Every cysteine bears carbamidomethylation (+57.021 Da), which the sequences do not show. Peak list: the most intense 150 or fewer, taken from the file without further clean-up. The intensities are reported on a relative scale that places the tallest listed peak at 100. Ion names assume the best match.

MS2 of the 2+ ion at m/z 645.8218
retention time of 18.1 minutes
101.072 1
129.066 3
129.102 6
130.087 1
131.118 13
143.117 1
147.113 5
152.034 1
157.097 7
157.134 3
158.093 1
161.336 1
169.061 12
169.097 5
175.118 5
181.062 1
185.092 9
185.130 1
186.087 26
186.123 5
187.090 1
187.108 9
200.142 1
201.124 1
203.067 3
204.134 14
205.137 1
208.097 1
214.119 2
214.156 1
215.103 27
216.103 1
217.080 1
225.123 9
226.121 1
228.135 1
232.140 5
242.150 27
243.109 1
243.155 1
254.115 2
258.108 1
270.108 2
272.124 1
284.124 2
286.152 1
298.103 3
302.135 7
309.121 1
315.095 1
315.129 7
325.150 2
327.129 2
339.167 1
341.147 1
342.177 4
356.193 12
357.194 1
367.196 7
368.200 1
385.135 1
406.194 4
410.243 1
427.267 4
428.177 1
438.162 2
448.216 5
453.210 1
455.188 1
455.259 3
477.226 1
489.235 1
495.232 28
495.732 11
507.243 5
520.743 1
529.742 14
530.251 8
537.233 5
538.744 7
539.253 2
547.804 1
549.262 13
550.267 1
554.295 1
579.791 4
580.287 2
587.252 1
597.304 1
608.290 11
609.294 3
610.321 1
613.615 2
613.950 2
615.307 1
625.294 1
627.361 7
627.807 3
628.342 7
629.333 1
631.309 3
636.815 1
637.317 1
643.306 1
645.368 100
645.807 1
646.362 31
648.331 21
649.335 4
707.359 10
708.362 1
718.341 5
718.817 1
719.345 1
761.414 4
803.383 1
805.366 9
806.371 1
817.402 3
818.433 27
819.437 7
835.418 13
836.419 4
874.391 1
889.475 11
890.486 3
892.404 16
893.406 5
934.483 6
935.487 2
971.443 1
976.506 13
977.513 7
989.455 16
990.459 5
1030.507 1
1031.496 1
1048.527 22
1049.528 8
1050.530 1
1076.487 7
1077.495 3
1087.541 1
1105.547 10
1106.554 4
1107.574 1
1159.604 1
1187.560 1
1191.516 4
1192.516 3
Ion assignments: y1+ +R (175.118) | y2+ +G (232.140) | y4+ +SE (448.216) | y5+ +T (549.262) | y6+ +V (648.331) | y7+ +I (761.414) | y8+ +G (818.433) | y9+ +A (889.475) | y10+ +S (976.506) | y11+ +E (1105.547) | b2+ +GQ (186.087) | b3+ +E (315.129) | b7+ (643.306) | y6-NH3+ (631.309) | y11-H2O+ (1087.541) | b2-NH3+ (169.061) | b3-NH3+ (298.103) | b4-NH3+ (385.135) | b5-H2O+ (455.188) | b7-H2O+ (625.294) | a2+ (158.093) | a7+ (615.307) | precursor-H2O++ (636.815) | int. AGI (242.150) | immonium Q (101.072) | b2+ isotope (187.090) | int. AGI isotope (243.155) | y5+ isotope (550.267) | precursor-H2O++ isotope (637.317) | y6+ isotope (649.335) | y8+ isotope (819.437) | y9+ isotope (890.486) | y10+ isotope (977.513) | y11+ isotope (1106.554)
Ranking:
  GQESAGIVTSEGR - probable
Chemical formula: C51H87N17O22
Calculated monoisotopic mass: 1289.6212 Da
Share of listed intensity explained: 27%
Cleavages seen: 10 of 12
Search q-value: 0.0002
Measured neutral mass: 1289.629 Da
Probably mixed in: VDSPSSSTYYGK/2 at m/z 645.80, with y1+ (147.113) | y2+ (204.134) | b2+ (215.103) | b3+ (302.135) | y3+ (367.196) | y6+ (718.341) | y8+ (892.404) | y9+ (989.455) | y10+ (1076.487) | y11+ (1191.516)

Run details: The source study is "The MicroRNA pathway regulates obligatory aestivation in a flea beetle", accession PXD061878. The sample derives from Psylliodes chrysocephalus. Recorded for this sample: material: whole body, adult females (pool of 4). Protein digestion was performed with trypsin. Acquisition: HCD on Q Exactive.